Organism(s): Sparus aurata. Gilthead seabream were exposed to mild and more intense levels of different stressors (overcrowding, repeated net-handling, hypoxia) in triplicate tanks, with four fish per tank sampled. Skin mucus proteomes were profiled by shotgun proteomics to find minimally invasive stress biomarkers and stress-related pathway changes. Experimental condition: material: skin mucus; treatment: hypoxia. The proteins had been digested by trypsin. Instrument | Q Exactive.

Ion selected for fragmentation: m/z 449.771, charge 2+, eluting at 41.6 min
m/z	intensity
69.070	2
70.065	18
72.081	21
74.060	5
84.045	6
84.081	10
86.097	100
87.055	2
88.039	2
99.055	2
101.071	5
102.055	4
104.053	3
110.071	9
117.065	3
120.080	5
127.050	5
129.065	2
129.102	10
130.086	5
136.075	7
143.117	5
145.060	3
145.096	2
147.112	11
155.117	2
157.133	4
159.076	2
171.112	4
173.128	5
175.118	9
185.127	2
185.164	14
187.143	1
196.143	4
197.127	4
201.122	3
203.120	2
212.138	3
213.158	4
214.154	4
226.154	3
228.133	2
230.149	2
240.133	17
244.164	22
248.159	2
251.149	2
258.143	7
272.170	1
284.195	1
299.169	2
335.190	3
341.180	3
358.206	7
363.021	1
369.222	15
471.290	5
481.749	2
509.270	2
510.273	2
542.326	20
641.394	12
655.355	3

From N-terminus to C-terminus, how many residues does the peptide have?
A total of 9 residues.

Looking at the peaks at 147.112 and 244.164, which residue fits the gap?
The difference is 97.052, which corresponds to proline (P), residue mass 97.053.

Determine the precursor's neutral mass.
897.527 Da, where the mass equals 2 times (m/z − 1.00728).

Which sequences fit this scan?
GSLVAINPK
Confidence in the match: almost certain
Other possibilities: none

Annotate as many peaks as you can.
70.065: P immonium
72.081: V immonium
84.081: K-NH3 immonium
86.097: L/I immonium
87.055: N immonium
117.065: a2
127.050: b2-H2O
129.102: y1-H2O
130.086: y1-NH3
143.117: internal-VA-CO
145.060: b2
147.112: y1
157.133: internal-AI-CO
171.112: internal-VA
173.128: internal-SL-CO
185.127: internal-AI
185.164: internal-LV-CO
201.122: internal-SL
213.158: internal-LV
226.154: y2-H2O
228.133: internal-IN
230.149: a3
240.133: b3-H2O
244.164: y2
258.143: b3
284.195: internal-LVA
299.169: internal-AIN
341.180: y3-NH3
358.206: y3
471.290: y4
542.326: y5
641.394: y6

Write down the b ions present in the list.
b2 and b3.

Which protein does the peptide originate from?
thiopurine S-methyltransferase (LOC115578729, A0A671VXK9), residues 168 to 176.

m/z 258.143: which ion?
m/z 258.143 is assigned as b3, that is, the first 3 residues (GSL), charge 1+.

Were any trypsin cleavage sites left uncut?
The peptide contains none.